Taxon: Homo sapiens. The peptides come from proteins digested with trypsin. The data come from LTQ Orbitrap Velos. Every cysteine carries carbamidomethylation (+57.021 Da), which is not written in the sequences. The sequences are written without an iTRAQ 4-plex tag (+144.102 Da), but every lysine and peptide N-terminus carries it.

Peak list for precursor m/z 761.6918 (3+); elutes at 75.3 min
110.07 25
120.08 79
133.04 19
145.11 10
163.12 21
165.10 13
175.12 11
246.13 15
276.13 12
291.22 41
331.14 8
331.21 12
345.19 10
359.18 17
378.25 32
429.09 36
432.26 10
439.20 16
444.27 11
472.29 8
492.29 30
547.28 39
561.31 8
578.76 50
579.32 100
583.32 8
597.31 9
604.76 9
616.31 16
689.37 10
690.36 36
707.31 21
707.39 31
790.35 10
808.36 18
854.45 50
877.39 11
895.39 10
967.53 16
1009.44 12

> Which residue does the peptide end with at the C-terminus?
Lysine (K).

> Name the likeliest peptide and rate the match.
* SVTDCTSNFCLFQSNSK, probability 0.99

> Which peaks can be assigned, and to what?
y1 at 291.22 | y2 at 378.25 | y3 at 492.29 | y4 at 579.32 | y6 at 854.45 | y7 at 967.53 | b2 at 331.21 | b3 at 432.26 | b4 at 547.28 | b6 at 808.36 | b7 at 895.39 | b8 at 1009.44 | y4-H2O at 561.31 | y5-H2O at 689.37 | y5-NH3 at 690.36 | y5-H2O++ at 345.19 | b6-H2O at 790.35 | b7-H2O at 877.39 | internal FQ at 276.13 | imm(F) at 120.08 | imm(C(cam)) at 133.04